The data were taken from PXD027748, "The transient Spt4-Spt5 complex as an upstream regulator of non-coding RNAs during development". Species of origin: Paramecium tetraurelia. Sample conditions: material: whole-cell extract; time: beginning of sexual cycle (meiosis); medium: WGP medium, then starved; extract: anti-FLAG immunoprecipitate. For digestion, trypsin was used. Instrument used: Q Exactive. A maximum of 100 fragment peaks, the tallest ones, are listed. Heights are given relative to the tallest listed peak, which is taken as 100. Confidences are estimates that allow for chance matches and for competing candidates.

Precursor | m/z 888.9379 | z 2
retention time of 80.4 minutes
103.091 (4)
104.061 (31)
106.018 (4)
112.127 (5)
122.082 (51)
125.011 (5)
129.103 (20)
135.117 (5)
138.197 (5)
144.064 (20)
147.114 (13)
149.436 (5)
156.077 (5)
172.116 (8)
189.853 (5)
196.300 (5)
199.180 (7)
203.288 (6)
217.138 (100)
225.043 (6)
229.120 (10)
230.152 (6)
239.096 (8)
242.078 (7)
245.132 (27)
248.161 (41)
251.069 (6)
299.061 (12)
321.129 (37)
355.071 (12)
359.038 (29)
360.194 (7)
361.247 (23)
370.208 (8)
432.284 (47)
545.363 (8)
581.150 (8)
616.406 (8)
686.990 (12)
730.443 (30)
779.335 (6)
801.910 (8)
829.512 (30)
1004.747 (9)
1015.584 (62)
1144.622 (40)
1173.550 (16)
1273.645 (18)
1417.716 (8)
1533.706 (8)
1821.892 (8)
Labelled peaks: y1-18 = 129.103, y1 = 147.114, a2 = 217.138, internal-LD = 229.120, y2-18 = 230.152, b2 = 245.132, y2 = 248.161, y3 = 361.247, internal-NALA = 370.208, y4 = 432.284, y5 = 545.363, y6 = 616.406, y7 = 730.443, y8 = 829.512, y10 = 1015.584, y11 = 1144.622, y12 = 1273.645, y14 = 1417.716
Best candidate: MLDGSEEGEVNALAITK
Match probability: 99%
Mods: none
Share of listed intensity explained: 58%
Bond coverage: 13 of 16
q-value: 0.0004
Observed mass: 1775.861 Da
Order taken from the database: M1-L2, G4-S5, G8-E9